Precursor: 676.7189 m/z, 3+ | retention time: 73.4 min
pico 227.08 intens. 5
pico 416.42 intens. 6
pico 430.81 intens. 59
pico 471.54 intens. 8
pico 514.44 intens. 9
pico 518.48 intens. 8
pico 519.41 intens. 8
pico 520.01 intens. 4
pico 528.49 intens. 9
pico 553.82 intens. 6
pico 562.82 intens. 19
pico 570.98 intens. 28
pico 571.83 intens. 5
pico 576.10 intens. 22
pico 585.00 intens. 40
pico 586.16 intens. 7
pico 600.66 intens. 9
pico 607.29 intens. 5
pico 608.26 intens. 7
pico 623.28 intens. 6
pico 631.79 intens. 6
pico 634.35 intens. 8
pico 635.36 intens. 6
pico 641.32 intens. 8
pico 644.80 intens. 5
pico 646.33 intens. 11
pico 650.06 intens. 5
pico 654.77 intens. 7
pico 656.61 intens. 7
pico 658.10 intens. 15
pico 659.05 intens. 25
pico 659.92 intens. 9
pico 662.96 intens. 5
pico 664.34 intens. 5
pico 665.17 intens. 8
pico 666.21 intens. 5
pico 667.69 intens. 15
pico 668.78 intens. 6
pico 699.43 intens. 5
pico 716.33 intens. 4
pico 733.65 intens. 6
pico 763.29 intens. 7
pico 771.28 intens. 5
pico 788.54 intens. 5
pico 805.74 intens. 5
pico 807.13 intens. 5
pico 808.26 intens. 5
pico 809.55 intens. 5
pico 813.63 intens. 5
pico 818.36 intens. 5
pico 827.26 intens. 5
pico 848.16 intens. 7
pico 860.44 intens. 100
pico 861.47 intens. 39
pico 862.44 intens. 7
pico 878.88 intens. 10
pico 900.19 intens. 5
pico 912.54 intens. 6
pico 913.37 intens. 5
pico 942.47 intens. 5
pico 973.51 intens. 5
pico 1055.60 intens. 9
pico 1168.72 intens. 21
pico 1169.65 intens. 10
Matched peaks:
416.42 → y4
430.81 → y8++
471.54 → b9++
528.49 → b10++
576.10 → b11-H2O++
585.00 → b11++
634.35 → y6
699.43 → b7
733.65 → b14++
807.13 → b15++
860.44 → y8
861.47 → y8 iso1
942.47 → b9
973.51 → y9
1055.60 → b10
1168.72 → b11
1169.65 → b11 iso1
Sequence: LGKGETLDQLLPEAFAVAR
Confidence in the match: very high, 99%
Mass error: +14.6 ppm | Explained intensity: 50%

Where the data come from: Proteins were subjected to digestion with trypsin. Peptides were fragmented with CID and the spectra were recorded on Orbitrap Fusion. Fragment masses are of low resolution, good to about 0.5 m/z.